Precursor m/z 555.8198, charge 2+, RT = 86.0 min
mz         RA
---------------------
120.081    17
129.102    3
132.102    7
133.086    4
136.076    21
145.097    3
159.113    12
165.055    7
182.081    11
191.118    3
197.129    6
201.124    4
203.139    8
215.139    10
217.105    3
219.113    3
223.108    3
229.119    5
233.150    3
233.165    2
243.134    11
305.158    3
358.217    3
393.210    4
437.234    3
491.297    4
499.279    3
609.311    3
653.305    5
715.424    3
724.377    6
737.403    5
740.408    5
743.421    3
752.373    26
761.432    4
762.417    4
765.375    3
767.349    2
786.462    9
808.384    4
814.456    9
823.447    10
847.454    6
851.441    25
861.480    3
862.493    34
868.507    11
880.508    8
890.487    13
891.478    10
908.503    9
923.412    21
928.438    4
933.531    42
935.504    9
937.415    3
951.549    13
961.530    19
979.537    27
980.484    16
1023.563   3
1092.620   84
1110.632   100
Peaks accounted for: 132.102 (y1 +L), 203.139 (y2 +A), 740.408 (y6), 868.507 (y7 +K), 491.297 (y8 2+ +L), 243.134 (b2 +EL), 761.432 (b6), 908.503 (b7 +F), 979.537 (b8 +A), 743.421 (b6-H2O), 890.487 (b7-H2O), 891.478 (b7-NH3), 961.530 (b8-H2O), 215.139 (a2), 880.508 (a7), 1110.632 (precursor), 120.081 (immonium F)
Sequence: ELKRSFFAL, confident
Monoisotopic mass: 1109.6233 Da; Error: +1.5 ppm; Matched intensity: 37%; Bond coverage: 6 of 8; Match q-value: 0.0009

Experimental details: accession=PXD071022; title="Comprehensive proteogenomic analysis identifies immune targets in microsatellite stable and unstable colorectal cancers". Organism(s): Homo sapiens. Recorded for this sample: material: primary tumor tissue (colon); clinical group: colorectal adenocarcinoma; extract: HLA class I peptides (W6/32 immunoprecipitation). These are peptides measured without any protease digest. Instrument used: Orbitrap Ascend.